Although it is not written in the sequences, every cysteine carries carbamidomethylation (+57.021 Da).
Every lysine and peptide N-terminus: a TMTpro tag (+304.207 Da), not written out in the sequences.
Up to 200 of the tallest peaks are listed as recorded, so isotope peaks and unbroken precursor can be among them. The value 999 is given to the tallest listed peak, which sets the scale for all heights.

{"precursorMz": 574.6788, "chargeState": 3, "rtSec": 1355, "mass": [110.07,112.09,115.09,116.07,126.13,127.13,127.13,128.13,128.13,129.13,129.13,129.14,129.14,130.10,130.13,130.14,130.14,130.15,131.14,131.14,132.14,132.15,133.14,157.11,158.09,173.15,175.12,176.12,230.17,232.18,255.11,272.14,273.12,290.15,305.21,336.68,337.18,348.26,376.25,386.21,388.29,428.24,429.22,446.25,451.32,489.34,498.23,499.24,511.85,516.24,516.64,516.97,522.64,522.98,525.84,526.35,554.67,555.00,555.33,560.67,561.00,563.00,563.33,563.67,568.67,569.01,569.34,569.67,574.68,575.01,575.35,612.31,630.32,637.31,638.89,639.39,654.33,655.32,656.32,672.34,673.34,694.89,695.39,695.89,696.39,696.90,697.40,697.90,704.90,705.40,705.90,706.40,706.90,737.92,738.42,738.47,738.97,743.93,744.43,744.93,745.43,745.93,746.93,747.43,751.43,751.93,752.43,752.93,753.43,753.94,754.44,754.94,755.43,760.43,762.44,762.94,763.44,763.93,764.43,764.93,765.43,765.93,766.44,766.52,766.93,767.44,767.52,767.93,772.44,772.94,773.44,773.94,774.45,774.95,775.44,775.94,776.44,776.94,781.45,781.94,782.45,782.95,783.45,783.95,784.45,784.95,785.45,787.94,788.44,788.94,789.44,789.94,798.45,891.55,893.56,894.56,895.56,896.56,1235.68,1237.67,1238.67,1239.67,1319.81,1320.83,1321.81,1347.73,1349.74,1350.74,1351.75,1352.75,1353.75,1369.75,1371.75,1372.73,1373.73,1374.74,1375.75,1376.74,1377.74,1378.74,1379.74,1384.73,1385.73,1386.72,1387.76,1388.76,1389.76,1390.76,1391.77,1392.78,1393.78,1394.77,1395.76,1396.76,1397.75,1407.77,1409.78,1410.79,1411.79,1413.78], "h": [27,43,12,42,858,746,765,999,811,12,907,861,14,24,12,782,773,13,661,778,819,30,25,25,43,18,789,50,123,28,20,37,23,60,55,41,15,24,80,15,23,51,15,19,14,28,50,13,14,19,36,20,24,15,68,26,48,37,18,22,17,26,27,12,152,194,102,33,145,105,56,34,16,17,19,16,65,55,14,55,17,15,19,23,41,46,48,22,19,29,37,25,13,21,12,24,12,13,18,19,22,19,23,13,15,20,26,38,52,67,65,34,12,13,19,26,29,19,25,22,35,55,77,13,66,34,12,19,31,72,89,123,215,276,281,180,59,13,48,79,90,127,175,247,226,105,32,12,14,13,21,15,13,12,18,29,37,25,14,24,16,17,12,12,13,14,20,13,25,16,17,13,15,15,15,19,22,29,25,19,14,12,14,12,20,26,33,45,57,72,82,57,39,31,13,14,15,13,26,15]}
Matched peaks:
y1: 175.12
y2: 290.15
y3: 446.25
y5: 672.34
y5^2: 336.68
b1: 376.25
b2: 489.34
b4^2: 525.84
b6^2: 638.89
y1-H2O: 157.11
y1-NH3: 158.09
y2-H2O: 272.14
y2-NH3: 273.12
y3-H2O: 428.24
y5-H2O: 654.33
y5-NH3: 655.32
a1: 348.26
parent-H2O^3: 568.67
parent-NH3^3: 569.01
parent^3: 574.68
int. PERD: 498.23
int. KEPE: 788.44
imm R-NH3: 112.09
cleaved tag: 305.21
reporter: 126.13
reporter: 127.13
reporter: 127.13
reporter: 128.13
reporter: 128.13
reporter: 129.13
reporter: 129.13
reporter: 129.14
reporter: 129.14
reporter: 130.13
reporter: 130.14
reporter: 130.14
reporter: 130.15
reporter: 131.14
reporter: 131.14
reporter: 132.14
reporter: 132.15
reporter: 133.14
y1 isotope: 176.12
y5^2 isotope: 337.18
int. PERD isotope: 499.24
b4^2 isotope: 526.35
parent-NH3^3 isotope: 569.34
parent-NH3^3 2nd isotope: 569.67
parent^3 isotope: 575.01
parent^3 2nd isotope: 575.35
b6^2 isotope: 639.39
y5-NH3 isotope: 656.32
y5 isotope: 673.34
Potential peptides:
  ALKEPERDR (0.99)
Elemental formula: C62[13C]14H130N18[15N]4O22 | Calculated mass: 1721.0081 Da | Precursor error: +3.7 ppm | Share of listed intensity explained: 68% | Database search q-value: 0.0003 | Measured neutral mass: 1721.015 Da | Order not shown by the fragments: K3-E4, P5-E6

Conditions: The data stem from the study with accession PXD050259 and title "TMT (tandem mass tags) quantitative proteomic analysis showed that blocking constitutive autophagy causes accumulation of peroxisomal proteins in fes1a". Sample origin: Arabidopsis thaliana. The sample: material: seedlings; medium: MS solid medium. Digestion enzyme: trypsin. Instrument used: Q Exactive HF. Fragmentation used: HCD.